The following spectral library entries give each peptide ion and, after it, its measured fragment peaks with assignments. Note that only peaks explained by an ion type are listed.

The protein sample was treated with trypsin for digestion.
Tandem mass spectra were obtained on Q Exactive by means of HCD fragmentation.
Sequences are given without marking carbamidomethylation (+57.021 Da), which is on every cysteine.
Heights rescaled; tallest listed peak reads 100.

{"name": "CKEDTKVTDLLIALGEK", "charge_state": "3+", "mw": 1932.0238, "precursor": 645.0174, "Mz": [133.043, 143.118, 147.113, 157.134, 171.113, 173.128, 185.129, 187.071, 189.087, 199.181, 201.123, 217.082, 227.175, 229.118, 230.150, 258.145, 271.122, 272.106, 289.133, 300.155, 330.165, 333.177, 381.677, 418.175, 422.206, 431.211, 446.261, 517.298, 533.203, 539.249, 595.790, 630.382, 634.250, 652.332, 743.467, 762.343, 856.550, 971.573, 1072.625, 1171.695], "int": [24, 59, 100, 38, 50, 40, 31, 23, 19, 29, 51, 31, 20, 23, 28, 21, 32, 33, 31, 17, 20, 64, 21, 22, 26, 31, 59, 95, 43, 24, 25, 94, 27, 19, 73, 30, 42, 55, 85, 30], "assignment": ["a1+", "internal-LG-CO", "y1+", "internal-IA-CO", "internal-LG", "internal-VT-CO", "internal-IA", "internal-GE", "internal-DT-CO", "internal-LL-CO", "internal-VT", "internal-DT", "internal-LL", "internal-DL", "internal-TK", "y2-H2O+", "b2-H2O+", "b2-NH3+", "b2+", "internal-LGE", "internal-TDL", "y3+", "b6++", "b3+", "b7-H2O++", "b7++", "y4+", "y5+", "b4+", "b9++", "b10++", "y6+", "b5+", "b11++", "y7+", "b6+", "y8+", "y9+", "y10+", "y11+"]}
Estimated probability: 99%

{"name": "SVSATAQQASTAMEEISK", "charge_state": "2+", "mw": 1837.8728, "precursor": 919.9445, "Mz": [129.102, 130.086, 147.113, 159.076, 159.113, 173.092, 187.107, 200.103, 216.134, 226.118, 234.144, 242.113, 244.129, 256.129, 257.123, 260.124, 274.139, 301.150, 327.166, 328.160, 331.160, 345.176, 347.228, 390.132, 428.213, 446.225, 476.271, 499.250, 605.313, 652.811, 736.353, 807.389, 908.438, 995.470, 1066.507, 1176.556, 1177.541, 1194.566, 1304.615, 1305.601, 1322.625, 1393.660, 1494.709], "int": [33, 12, 21, 15, 70, 20, 61, 17, 10, 14, 59, 47, 10, 48, 14, 36, 32, 13, 47, 14, 15, 14, 30, 12, 30, 16, 35, 24, 32, 13, 37, 37, 35, 85, 100, 12, 38, 62, 11, 44, 45, 53, 29], "assignment": ["y1-H2O+", "y1-NH3+", "y1+", "internal-SA", "a2+", "internal-AT", "b2+", "internal-AQ", "y2-H2O+", "internal-ATA-H2O", "y2+", "internal-SAT-H2O", "internal-ATA", "b3-H2O+", "internal-QQ", "internal-SAT", "b3+", "internal-TAQ", "b4-H2O+", "internal-AQQ", "internal-SATA", "b4+", "y3+", "internal-MEE", "b5-H2O+", "b5+", "y4+", "b6-H2O+", "y5+", "y12-H2O++", "y6+", "y7+", "y8+", "y9+", "y10+", "y11-H2O+", "y11-NH3+", "y11+", "y12-H2O+", "y12-NH3+", "y12+", "y13+", "y14+"]}
Estimated probability: 99%